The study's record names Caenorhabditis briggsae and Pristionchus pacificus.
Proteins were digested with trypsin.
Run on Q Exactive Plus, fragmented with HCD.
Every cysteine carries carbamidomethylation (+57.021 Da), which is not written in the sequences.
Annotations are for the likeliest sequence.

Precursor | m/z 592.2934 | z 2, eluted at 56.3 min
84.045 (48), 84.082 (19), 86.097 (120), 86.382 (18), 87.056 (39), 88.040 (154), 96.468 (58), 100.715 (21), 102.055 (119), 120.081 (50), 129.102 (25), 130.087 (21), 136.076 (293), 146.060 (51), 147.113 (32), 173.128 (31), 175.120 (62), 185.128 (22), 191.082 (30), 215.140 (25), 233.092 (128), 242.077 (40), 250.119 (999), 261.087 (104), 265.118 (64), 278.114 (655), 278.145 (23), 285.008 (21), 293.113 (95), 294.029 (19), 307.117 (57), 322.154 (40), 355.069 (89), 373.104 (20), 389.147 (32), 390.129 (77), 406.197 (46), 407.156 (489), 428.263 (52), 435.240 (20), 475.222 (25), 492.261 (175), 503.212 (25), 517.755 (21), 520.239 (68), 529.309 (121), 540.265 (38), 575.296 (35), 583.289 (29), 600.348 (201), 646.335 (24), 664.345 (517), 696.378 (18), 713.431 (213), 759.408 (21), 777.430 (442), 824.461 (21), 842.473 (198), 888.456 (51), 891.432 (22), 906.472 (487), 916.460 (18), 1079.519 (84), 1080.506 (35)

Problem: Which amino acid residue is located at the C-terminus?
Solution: R, arginine.

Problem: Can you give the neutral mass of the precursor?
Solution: 1182.572 Da = 2 × (m/z − 1.00728).

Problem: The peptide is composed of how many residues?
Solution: The peptide has 10 residues.

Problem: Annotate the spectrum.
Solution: y1 +R 175.120, y2 +M(ox) 322.154, y3 +I 435.240, y4 +G 492.261, y6 +AT 664.345, y7 +L 777.430, y8 +E 906.472, b2 +NY 278.114, b3 +E 407.156, b4 +L 520.239, y4-CH4SO 428.263, y5-CH4SO 529.309, y5-H2O 575.296, y6-CH4SO 600.348, y6-H2O 646.335, y7-CH4SO 713.431, y8-CH4SO 842.473, y8-H2O 888.456, b2-NH3 261.087, b3-H2O 389.147, b3-NH3 390.129, b4-NH3 503.212, a1 87.056, a2 250.119, p-H2O²⁺ 583.289, internal LA 185.128, internal YE-CO 265.118, internal YE 293.113, internal YEL 406.197, immonium E-H2O 84.045, immonium L/I 86.097, immonium E 102.055, immonium Y 136.076

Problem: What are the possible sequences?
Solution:
- NYELATGIM(ox)R | 99%

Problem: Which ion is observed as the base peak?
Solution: The ion at m/z 250.119 is a2, corresponding to the first 2 residues (NY), charge 1+, minus CO.

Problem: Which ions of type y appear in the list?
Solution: y1, y2, y3, y4, y6, y7 and y8.

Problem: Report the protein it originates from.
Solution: 60S ribosomal protein L6 (WBGene00096445, A0A2A6BA79, Pristionchus pacificus), residues 16 to 25; number of other genes with the same peptide: 1.

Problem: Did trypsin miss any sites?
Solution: No missed cleavages.